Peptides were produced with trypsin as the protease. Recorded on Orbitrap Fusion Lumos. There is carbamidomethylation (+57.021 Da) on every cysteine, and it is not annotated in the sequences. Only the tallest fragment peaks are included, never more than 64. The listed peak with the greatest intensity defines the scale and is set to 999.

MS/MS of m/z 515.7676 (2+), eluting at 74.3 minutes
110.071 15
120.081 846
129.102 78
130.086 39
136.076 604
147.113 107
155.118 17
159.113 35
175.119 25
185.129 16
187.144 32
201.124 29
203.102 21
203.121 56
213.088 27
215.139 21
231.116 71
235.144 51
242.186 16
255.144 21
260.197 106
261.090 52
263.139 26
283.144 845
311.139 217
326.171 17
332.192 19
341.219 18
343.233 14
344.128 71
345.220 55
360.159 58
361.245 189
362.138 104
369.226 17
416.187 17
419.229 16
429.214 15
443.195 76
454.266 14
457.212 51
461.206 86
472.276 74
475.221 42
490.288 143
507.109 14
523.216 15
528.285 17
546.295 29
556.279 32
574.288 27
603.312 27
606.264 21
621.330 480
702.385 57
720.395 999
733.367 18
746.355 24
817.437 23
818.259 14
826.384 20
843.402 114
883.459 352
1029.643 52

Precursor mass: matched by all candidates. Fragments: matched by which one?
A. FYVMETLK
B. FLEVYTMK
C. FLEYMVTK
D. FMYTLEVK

Answer: A (FYVMETLK). Number of matched b and y ions: 8 for A, 2 for B, 2 for C and 2 for D.

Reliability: secure, 99%
Fragment annotation:
* 120.081 = Imm-F
* 129.102 = y1-18
* 130.086 = y1-17
* 136.076 = Imm-Y
* 147.113 = y1
* 187.144 = TL-28 internal
* 203.121 = VM-28 internal
* 215.139 = TL internal
* 231.116 = VM internal
* 235.144 = YV-28 internal
* 242.186 = y2-18
* 260.197 = y2
* 261.090 = ME internal
* 263.139 = YV internal
* 283.144 = a2
* 311.139 = b2
* 343.233 = y3-18
* 344.128 = MET-18 internal
* 360.159 = VME internal
* 361.245 = y3
* 362.138 = MET internal
* 461.206 = VMET internal
* 472.276 = y4-18
* 475.221 = METL internal
* 490.288 = y4
* 603.312 = y5-18
* 621.330 = y5
* 702.385 = y6-18
* 720.395 = y6
* 883.459 = y7